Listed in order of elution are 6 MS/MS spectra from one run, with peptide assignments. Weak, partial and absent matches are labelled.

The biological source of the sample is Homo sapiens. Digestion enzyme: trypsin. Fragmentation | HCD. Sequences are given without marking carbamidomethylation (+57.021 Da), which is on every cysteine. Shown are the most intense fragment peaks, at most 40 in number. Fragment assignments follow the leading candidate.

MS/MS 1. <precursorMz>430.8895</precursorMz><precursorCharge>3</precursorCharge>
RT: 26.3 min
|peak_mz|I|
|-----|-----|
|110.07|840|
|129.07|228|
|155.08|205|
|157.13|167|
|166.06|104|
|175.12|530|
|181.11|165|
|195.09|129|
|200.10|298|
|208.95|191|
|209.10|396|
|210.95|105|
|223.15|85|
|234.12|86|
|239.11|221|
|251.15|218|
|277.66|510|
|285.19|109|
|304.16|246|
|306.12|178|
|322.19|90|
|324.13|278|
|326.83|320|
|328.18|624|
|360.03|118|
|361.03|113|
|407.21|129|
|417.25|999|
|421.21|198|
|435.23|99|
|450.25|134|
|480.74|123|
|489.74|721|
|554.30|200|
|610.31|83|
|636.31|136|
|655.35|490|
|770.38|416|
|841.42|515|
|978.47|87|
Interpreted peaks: y1 at 175.12, y2 at 304.16, y3 at 417.25, y4 at 554.30, y4 2+ at 277.66, y5 at 655.35, y5 2+ at 328.18, y6 at 770.38, y7 at 841.42, y7 2+ at 421.21, y8 at 978.47, y8 2+ at 489.74, y11 2+ at 610.31, y11 3+ at 407.21, b2 at 129.07, b3 at 200.10, b5 at 450.25, b7 at 636.31, y8-H2O 2+ at 480.74, int HA-CO at 181.11, int HA at 209.10, int IH-CO at 223.15, int TH at 239.11, int IH at 251.15, int AIH at 322.19, int HAN[Deamidated] at 324.13, imm(H) at 110.07
Suggested sequence: AGAIHAN[Deamidated]THLER, almost certain
PTMs: deamidation on N7; Formula: C54H87N19O18; Calculated mass: 1289.6476 Da; Precursor error: -0.8 ppm; Bond coverage: 11 of 11; Protein match: Ret finger protein-like 4B (RFPL4B, Q6ZWI9); Protein positions: 186-197; Residues the ladder does not order: none

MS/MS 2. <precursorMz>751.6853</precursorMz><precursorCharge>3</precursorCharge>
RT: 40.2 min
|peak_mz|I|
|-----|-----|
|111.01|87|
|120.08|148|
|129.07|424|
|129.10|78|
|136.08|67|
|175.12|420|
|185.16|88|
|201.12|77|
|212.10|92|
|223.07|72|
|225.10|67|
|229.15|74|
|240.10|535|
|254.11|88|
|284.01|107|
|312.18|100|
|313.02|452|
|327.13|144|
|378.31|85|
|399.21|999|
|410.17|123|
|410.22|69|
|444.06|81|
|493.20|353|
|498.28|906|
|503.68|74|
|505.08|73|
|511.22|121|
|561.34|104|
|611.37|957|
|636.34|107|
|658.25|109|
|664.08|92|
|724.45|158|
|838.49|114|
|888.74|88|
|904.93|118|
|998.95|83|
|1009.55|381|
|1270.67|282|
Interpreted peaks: y1 at 175.12, y2 at 312.18, y3 at 399.21, y4 at 498.28, y5 at 611.37, y6 at 724.45, y7 at 838.49, y9 at 1009.55, y12 at 1270.67, b2-H2O at 240.10, b3-H2O at 327.13, int SH at 225.10, imm(F) at 120.08
Suggested sequence: EQSTTM[Oxidation]ASMGGFGNNIIVSHR, about even or EQSTTMASM[Oxidation]GGFGNNIIVSHR, less likely
The doubt is over which residue is modified.
Protein match: Activating molecule in BECN1-regulated autophagy protein 1 (AMBRA1, Q9C0C7); Protein positions: 1167-1187

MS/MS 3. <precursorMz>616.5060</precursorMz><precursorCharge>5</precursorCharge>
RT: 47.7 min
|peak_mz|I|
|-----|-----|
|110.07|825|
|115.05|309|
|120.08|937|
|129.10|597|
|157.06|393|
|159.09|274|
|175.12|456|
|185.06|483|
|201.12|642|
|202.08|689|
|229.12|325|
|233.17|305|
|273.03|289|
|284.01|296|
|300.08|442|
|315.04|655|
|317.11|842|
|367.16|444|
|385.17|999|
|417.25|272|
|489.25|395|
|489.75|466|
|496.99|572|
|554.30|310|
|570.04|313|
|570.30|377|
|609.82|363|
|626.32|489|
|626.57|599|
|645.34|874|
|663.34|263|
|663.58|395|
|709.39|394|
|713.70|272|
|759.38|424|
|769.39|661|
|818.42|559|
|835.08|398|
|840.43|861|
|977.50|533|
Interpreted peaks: y1 at 175.12, y3 at 417.25, y4 at 554.30, y6 at 769.39, y7 at 840.43, y8 at 977.50, y8 2+ at 489.25, y11 2+ at 609.82, y12 2+ at 645.34, y13 2+ at 709.39, y15 2+ at 818.42, y19 3+ at 713.70, y20 3+ at 759.38, b2 at 202.08, b3 at 317.11, b2-NH3 at 185.06, b3-NH3 at 300.08, int IS at 201.12, int DL at 229.12, imm(H) at 110.07, imm(F) at 120.08, imm(W) at 159.09, y8 2+ iso1 at 489.75
Suggested sequence: SNDLFPEHGFWISMKAGAIHANTHLER, almost certain
PTMs: none; Formula: C138H204N40O39S; Calculated mass: 3077.4930 Da; Precursor error: +0.2 ppm; Bond coverage: 14 of 26; Protein match: Ret finger protein-like 4B (RFPL4B, Q6ZWI9); Protein positions: 171-197; Residues the ladder does not order: S1-N2, L4-E7, G9-I12, S13-M14, G17-I19, N22-T23, L25-E26

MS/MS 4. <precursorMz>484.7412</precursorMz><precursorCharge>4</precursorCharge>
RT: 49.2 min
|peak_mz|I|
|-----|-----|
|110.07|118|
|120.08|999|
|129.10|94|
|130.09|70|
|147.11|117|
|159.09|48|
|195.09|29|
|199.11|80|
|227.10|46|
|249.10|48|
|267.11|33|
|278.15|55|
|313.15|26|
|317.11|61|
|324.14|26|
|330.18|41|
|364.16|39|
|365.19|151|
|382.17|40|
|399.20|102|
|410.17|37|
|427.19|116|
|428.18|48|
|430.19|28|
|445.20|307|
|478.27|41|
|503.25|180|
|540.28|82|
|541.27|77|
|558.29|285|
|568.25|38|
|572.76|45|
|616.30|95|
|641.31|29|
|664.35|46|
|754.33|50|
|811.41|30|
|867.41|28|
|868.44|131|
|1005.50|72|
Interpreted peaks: y1 at 147.11, y2 at 278.15, y3 at 365.19, y4 at 478.27, y5 at 664.35, y6 at 811.41, y7 at 868.44, y8 at 1005.50, y8 2+ at 503.25, y10 2+ at 616.30, b3 at 330.18, b4 at 445.20, b5 at 558.29, y1-H2O at 129.10, y1-NH3 at 130.09, b2-NH3 at 199.11, b3-NH3 at 313.15, b4-H2O at 427.19, b4-NH3 at 428.18, b5-H2O at 540.28, b5-NH3 at 541.27, int HG at 195.09, int PE at 227.10, int EH-H2O at 249.10, int EH at 267.11, int SND at 317.11, int PEH at 364.16, int SNDL at 430.19, int PEHGF at 568.25, int PEHGFW at 754.33, imm(H) at 110.07, imm(F) at 120.08, imm(W) at 159.09
Suggested sequence: KSNDLFPEHGFWISMK, almost certain
PTMs: none; Formula: C90H130N22O24S; Calculated mass: 1934.9349 Da; Precursor error: +0.4 ppm; Bond coverage: 12 of 15; Protein match: Ret finger protein-like 4B (RFPL4B, Q6ZWI9); Protein positions: 170-185; Residues the ladder does not order: K1-N3, P7-E8

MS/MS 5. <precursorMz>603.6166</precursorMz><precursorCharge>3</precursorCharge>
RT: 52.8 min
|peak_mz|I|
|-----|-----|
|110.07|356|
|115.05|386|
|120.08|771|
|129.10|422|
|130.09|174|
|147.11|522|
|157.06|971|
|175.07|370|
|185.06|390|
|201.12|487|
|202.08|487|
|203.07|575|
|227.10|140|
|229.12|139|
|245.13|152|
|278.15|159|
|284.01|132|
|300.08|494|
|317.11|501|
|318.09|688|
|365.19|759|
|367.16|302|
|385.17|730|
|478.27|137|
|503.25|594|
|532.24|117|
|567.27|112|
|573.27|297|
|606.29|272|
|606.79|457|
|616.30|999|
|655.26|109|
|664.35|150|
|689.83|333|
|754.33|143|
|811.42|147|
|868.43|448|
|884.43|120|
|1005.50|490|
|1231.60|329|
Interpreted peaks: y1 at 147.11, y2 at 278.15, y3 at 365.19, y4 at 478.27, y5 at 664.35, y6 at 811.42, y7 at 868.43, y8 at 1005.50, y8 2+ at 503.25, y10 at 1231.60, y10 2+ at 616.30, y11 2+ at 689.83, b2 at 203.07, b3 at 318.09, y1-H2O at 129.10, y1-NH3 at 130.09, b2-H2O at 185.06, b3-H2O at 300.08, a2 at 175.07, int IS at 201.12, int PE at 227.10, int DL at 229.12, int FP at 245.13, int PEHGFW at 754.33, imm(H) at 110.07, imm(F) at 120.08
Suggested sequence: SN[Deamidated]DLFPEHGFWISMK, highly likely
PTMs: deamidation on N2; Formula: C84H117N19O24S; Calculated mass: 1807.8240 Da; Precursor error: +2.2 ppm; Bond coverage: 12 of 14; Protein match: Ret finger protein-like 4B (RFPL4B, Q6ZWI9); Protein positions: 171-185; Residues the ladder does not order: S1-N2, P6-E7

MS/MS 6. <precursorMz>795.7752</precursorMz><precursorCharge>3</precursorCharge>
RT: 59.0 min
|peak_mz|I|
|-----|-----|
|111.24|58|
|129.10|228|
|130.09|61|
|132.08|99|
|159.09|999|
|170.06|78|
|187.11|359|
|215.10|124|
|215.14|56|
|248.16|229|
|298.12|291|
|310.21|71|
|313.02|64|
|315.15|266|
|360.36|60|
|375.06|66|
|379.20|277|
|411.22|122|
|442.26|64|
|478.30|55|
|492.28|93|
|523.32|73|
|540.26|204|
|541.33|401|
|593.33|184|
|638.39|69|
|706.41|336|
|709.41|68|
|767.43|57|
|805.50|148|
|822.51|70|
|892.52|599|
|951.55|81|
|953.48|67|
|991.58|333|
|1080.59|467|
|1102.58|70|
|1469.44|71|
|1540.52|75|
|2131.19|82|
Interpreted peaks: y2 at 248.16, y3 at 379.20, y4 at 492.28, y5 at 593.33, y6 at 706.41, y8 at 892.52, y9 at 991.58, b2 at 215.10, b4 at 442.26, b5 at 541.33, b6 at 638.39, b8 at 822.51, b9 at 951.55, b10 at 1080.59, y1-H2O at 129.10, y1-NH3 at 130.09, b5-H2O at 523.32, a2 at 187.11, int LT at 215.14, int WQ at 315.15, int PALE at 411.22, int PALEE at 540.26, imm(W) at 159.09
Suggested sequence: DVVKVPALEEWQVSVLTLMTK, almost certain
PTMs: none; Formula: C109H181N25O32S; Calculated mass: 2384.3025 Da; Precursor error: +0.5 ppm; Bond coverage: 14 of 20; Protein match: Ret finger protein-like 4B (RFPL4B, Q6ZWI9); Protein positions: 54-74; Residues the ladder does not order: D1-V2, V3-K4, A7-L8, W11-Q12, S14-V15, T20-K21